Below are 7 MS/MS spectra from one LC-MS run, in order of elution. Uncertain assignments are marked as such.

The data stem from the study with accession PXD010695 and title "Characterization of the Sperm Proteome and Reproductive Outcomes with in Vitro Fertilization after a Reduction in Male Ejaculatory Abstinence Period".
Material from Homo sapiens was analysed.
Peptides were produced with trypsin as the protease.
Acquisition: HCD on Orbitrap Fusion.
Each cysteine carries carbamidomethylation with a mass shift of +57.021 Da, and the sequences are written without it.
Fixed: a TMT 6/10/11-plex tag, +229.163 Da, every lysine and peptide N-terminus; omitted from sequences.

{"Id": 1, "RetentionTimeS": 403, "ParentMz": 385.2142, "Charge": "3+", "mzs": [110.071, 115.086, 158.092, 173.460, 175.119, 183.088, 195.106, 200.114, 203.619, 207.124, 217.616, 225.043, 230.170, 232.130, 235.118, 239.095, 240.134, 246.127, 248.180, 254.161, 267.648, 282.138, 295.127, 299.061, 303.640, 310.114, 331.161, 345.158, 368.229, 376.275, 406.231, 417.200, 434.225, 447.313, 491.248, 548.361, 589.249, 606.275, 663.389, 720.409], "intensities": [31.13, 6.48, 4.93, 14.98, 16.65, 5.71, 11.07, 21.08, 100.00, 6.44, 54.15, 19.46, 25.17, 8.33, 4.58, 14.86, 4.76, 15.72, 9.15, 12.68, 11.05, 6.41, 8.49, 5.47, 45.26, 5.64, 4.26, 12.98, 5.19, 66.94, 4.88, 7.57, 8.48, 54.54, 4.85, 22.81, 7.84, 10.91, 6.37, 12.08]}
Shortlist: {"TCDILFR": 0.40, "something unlisted": 0.60}
Peak assignments: 175.119: y(1), 548.361: y(4), 663.389: y(5), 491.248: b(2), 606.275: b(3), 158.092: y(1)-NH3, 230.170: tag ion

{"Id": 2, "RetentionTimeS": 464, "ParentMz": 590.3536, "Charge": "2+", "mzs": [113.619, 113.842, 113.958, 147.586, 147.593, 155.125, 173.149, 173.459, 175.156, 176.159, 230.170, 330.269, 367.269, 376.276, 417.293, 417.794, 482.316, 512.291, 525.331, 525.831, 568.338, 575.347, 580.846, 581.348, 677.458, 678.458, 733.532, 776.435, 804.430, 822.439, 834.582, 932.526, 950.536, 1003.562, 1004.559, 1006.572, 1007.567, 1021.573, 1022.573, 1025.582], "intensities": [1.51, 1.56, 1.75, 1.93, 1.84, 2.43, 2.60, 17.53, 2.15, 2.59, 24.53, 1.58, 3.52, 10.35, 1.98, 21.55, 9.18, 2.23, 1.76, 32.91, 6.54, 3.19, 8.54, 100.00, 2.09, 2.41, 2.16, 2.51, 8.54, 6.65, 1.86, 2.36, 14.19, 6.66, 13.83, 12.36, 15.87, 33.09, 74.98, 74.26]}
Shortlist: no reliable match

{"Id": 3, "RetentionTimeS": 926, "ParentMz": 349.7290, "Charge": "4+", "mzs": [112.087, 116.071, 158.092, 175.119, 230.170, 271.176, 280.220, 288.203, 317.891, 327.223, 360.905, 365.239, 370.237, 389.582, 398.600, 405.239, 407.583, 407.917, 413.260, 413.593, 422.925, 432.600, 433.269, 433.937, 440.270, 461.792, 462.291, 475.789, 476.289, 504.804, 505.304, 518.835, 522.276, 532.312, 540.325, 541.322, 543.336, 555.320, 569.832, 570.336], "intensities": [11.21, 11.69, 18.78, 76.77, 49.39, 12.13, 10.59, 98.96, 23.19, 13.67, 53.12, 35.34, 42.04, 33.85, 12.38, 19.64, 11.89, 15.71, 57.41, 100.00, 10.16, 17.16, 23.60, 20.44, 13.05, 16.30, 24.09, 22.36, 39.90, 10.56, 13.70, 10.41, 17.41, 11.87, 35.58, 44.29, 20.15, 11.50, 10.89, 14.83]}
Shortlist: unassigned

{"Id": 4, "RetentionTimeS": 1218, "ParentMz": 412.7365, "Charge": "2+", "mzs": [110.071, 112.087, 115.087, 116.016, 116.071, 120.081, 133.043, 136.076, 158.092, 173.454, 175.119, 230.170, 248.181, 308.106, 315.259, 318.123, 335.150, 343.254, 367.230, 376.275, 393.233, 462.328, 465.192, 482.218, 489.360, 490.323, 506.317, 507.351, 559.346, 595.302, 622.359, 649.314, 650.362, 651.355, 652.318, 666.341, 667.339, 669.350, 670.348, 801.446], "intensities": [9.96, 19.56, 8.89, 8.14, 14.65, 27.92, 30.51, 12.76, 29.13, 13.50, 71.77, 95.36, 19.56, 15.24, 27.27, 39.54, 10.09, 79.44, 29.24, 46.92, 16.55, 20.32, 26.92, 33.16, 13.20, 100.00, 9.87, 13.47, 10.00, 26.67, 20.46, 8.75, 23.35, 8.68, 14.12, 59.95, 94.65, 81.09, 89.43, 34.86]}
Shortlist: none found

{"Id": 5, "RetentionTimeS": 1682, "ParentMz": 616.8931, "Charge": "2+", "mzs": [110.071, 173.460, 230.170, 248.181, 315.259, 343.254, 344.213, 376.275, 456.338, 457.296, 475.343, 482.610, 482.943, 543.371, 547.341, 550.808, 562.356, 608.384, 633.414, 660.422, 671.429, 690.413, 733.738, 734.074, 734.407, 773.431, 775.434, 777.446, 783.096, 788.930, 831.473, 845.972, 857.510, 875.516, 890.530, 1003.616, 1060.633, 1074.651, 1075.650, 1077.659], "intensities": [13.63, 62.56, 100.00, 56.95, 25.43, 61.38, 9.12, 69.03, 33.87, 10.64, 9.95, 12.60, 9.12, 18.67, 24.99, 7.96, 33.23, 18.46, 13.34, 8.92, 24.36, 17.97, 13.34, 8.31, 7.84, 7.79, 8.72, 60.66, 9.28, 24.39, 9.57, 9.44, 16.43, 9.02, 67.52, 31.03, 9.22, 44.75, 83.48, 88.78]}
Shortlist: {"LLCGAIK": 0.30, "something unlisted": 0.70}
Peak assignments: 376.275: y(1), 777.446: y(5), 890.530: y(6), 343.254: b(1), 456.338: b(2), 857.510: b(6), 543.371: y(3)-NH3, 315.259: a(1), 608.384: precursor-NH3^2+, 230.170: tag ion

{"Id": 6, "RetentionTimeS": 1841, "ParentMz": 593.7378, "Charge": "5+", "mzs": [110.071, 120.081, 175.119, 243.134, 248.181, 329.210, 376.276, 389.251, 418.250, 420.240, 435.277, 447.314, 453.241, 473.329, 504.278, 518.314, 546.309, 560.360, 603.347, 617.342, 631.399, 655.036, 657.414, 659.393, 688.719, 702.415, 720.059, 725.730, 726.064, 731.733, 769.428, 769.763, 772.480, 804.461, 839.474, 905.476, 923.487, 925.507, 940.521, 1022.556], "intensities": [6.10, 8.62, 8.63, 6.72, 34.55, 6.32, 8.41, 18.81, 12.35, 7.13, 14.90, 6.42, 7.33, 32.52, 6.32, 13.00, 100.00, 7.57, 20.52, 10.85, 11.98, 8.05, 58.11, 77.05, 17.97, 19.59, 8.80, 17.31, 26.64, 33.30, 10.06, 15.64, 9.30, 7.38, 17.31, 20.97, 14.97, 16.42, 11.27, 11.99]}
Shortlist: unknown

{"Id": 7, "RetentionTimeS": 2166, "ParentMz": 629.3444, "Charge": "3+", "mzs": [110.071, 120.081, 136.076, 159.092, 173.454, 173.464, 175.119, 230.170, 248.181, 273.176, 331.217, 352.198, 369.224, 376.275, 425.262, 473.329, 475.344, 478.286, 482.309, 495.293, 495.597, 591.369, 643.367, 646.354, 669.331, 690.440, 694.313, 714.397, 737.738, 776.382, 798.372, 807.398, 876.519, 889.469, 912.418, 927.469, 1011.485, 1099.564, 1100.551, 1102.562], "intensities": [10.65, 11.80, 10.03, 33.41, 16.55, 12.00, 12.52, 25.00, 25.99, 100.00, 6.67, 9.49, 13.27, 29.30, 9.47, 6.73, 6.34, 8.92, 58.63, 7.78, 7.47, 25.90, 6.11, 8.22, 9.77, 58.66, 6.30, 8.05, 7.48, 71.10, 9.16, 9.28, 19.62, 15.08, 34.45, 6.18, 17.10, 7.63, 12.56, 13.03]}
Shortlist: none found